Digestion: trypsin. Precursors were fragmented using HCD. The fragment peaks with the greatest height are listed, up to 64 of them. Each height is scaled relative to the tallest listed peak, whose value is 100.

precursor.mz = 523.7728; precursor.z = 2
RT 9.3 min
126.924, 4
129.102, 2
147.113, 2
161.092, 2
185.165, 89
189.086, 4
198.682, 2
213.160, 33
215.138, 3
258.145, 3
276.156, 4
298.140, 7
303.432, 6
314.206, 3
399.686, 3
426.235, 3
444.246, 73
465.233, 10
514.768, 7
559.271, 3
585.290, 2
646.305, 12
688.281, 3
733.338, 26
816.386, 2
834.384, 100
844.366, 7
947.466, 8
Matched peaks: 147.11 (y1 +K), 276.16 (y2 +E), 444.25 (y4 +PA), 559.27 (y5 +D), 646.31 (y6 +S), 733.34 (y7 +S), 834.38 (y8 +T), 947.47 (y9 +L), 213.16 (b2 +VL), 314.21 (b3 +T), 129.10 (y1-H2O), 258.15 (y2-H2O), 426.24 (y4-H2O), 465.23 (y9-H2O++), 585.29 (b6-H2O), 185.17 (a2), 514.77 (precursor-H2O++), 161.09 (internal TS-CO), 189.09 (internal TS), 215.14 (internal LT), 298.14 (internal PAE)
What it could be:
1. VLTSSDPAEK (confidence 99%)
Modifications: none | Molecular formula: C44H75N11O18 | Precursor error: +1.8 ppm | Backbone bonds with an ion: 8 of 9